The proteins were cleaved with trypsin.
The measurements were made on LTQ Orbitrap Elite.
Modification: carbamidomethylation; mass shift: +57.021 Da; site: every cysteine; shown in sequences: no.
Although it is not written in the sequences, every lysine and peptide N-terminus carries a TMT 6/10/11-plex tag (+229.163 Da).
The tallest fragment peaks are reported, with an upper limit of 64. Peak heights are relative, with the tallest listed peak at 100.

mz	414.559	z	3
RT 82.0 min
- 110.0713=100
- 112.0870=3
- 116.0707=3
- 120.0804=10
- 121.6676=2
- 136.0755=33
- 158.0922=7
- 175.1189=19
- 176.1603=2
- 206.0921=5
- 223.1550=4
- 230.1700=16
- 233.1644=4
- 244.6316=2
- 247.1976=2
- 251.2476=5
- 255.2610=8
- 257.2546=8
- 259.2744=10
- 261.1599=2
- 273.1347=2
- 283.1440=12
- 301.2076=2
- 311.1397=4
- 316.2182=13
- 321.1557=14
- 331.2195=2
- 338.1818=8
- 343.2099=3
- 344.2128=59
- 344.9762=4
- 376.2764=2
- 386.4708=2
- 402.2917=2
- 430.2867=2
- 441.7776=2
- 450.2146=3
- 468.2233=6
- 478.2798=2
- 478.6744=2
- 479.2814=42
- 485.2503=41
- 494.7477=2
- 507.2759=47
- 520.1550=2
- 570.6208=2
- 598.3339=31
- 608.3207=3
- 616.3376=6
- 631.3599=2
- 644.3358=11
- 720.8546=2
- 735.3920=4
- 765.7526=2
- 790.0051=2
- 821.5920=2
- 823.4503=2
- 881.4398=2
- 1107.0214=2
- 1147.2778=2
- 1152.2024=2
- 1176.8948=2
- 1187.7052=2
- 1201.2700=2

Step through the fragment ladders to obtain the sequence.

For precursor m/z 414.559 and charge 3+: neutral mass 1240.655 Da.

We read the y series from the C-terminus, starting from water plus a proton (19.018):
y1 175.1189: +156.1011 = R
y2 338.1818: +163.0629 = Y
y3 485.2503: +147.0685 = F
y4 598.3339: +113.0836 = L/I
y5 735.3920: +137.0581 = H
Remainder from the last y ion to MH+: 506.27 = a mass that would fit N + Y, after taking off the terminal +229.16

b fragments, read from the N-terminus, starting with one proton (1.007):
b1 344.2128: +343.2055 = N with the terminal +229.16
b2 507.2759: +163.0631 = Y
b3 644.3358: +137.0599 = H

Peptide matched to the spectrum: NYHIFYR, computed mass 1240.656 Da. These steps cannot tell L from I.

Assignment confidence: confident, 99%
Peak assignments: y1 (175.12), y2 (338.18), y3 (485.25), y4 (598.33), y5 (735.39), b1 (344.21), b2 (507.28), b3 (644.34), y1-NH3 (158.09), y2-NH3 (321.16), y3-NH3 (468.22), a1 (316.22), a2 (479.28), a3 (616.34), internal IF-CO (233.16), internal IF (261.16), internal FY-CO (283.14), internal FY (311.14), H immonium (110.07), R-NH3 immonium (112.09), F immonium (120.08), Y immonium (136.08), cleaved tag (230.17)